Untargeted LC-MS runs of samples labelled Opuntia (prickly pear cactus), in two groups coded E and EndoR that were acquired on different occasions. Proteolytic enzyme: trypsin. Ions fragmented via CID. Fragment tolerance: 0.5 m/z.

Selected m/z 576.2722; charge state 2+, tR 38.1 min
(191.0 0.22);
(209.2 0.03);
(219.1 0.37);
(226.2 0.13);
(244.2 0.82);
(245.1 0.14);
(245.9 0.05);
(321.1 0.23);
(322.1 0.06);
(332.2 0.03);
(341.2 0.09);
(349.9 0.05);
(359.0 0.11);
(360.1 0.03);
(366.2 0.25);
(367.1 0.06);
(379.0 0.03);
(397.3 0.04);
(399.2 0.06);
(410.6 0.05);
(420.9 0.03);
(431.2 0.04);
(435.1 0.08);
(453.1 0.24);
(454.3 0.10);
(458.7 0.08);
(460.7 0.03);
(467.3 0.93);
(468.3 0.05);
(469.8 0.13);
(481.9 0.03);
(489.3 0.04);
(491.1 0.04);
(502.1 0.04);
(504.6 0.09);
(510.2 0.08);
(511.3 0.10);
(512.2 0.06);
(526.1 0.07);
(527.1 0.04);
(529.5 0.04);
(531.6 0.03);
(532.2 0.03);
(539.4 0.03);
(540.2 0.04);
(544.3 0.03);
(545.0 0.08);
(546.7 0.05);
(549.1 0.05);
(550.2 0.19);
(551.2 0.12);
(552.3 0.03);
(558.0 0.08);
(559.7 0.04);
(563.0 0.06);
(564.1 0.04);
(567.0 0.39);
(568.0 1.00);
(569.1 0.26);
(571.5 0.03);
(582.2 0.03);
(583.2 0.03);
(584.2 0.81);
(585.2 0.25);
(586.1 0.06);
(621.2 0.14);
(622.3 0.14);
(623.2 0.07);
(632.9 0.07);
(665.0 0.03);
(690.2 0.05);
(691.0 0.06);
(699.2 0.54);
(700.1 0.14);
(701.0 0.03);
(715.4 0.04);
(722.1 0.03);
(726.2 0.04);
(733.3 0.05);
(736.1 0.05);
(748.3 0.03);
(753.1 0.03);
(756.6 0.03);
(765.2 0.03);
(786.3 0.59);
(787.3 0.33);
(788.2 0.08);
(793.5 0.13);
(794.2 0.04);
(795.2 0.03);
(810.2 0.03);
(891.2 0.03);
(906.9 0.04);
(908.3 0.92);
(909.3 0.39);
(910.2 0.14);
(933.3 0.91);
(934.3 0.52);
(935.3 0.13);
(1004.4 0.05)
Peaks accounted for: 244.2 y2+ | 359.0 y3+ | 584.2 y5+ | 699.2 y6+ | 786.3 y7+ | 933.3 y8+ | 467.3 y8++ | 1004.4 y9+ | 219.1 b2+ | 366.2 b3+ | 453.1 b4+ | 908.3 b8+ | 226.2 y2-H2O+ | 435.1 b4-H2O+ | 550.2 b5-H2O+ | 191.0 a2+ | 341.2 y3-H2O+ or y6-H2O++ | 567.0 parent-H2O++ | 360.1 y3+ iso1 | 367.1 b3+ iso1 | 454.3 b4+ iso1 | 585.2 y5+ iso1 | 700.1 y6+ iso1 | 787.3 y7+ iso1 | 909.3 b8+ iso1 | 934.3 y8+ iso1
Peptide: FAFSDPQDPK (confident)
Elemental formula: C53H74N12O17; Monoisotopic mass: 1150.5295 Da; Bond coverage: 7 of 9; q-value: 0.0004